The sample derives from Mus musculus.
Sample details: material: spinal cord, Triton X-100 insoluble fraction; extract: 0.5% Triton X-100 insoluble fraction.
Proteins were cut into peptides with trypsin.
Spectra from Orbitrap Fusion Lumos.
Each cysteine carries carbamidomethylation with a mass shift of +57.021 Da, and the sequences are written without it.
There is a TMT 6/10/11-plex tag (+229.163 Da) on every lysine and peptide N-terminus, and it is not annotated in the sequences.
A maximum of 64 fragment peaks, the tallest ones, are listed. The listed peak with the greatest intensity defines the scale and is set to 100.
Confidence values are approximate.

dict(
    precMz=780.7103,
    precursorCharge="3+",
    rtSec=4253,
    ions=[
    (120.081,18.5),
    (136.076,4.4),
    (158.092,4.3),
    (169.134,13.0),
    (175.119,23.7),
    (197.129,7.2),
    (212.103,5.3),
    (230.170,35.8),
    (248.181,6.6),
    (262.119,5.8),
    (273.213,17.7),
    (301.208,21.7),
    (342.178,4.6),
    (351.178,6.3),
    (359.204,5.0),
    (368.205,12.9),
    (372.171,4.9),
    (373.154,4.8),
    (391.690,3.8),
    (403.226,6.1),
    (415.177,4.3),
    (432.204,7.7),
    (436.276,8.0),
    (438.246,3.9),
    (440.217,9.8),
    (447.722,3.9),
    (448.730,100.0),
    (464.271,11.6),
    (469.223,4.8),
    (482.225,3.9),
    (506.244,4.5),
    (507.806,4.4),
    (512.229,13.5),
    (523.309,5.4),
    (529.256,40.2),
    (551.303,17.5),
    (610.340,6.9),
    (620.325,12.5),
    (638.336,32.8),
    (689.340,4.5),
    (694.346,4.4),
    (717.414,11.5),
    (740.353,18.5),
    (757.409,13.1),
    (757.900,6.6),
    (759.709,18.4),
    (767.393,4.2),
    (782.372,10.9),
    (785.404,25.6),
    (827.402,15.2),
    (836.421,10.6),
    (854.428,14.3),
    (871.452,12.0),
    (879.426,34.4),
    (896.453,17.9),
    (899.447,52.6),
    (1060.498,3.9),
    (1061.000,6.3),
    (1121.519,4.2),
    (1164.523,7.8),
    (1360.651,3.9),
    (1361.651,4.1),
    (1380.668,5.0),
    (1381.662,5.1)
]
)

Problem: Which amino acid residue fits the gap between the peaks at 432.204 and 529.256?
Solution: The gap is 97.052, which matches proline (P), residue mass 97.053.

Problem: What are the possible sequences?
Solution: AYSSFNPVM(ox)SDPNRPPCR
How sure: 99%

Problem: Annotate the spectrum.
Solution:
- 120.08: immonium F
- 136.08: immonium Y
- 158.09: y1-NH3
- 169.13: PV-CO internal
- 175.12: y1
- 197.13: PV internal
- 212.10: NP internal
- 230.17: whole tag
- 262.12: FN internal
- 273.21: a1
- 301.21: b1
- 368.21: PNR internal
- 391.69: y6-NH3^2+
- 415.18: y3-NH3
- 432.20: y3
- 436.28: a2
- 440.22: y7-NH3^2+
- 448.73: y7^2+
- 464.27: b2
- 506.24: y8^2+
- 512.23: y4-NH3
- 523.31: a3
- 529.26: y4
- 551.30: b3
- 610.34: a4
- 620.33: b4-H2O
- 638.34: b4
- 757.41: a5
- 767.39: b5-H2O
- 782.37: y6-NH3
- 785.40: b5
- 871.45: a6
- 879.43: y7-NH3
- 896.45: y7
- 899.45: b6
- 1380.67: b11-CH4SO
- 1381.66: b11-CH4SO isotope

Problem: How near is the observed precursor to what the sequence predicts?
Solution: We calculate m/z 780.7069, so the error is +4.3 ppm.

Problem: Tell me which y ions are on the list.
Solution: y1, y3, y4, y7 and y8.

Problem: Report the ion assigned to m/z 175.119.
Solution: m/z 175.119 is due to y1, that is, the last residue (R), charge 1+.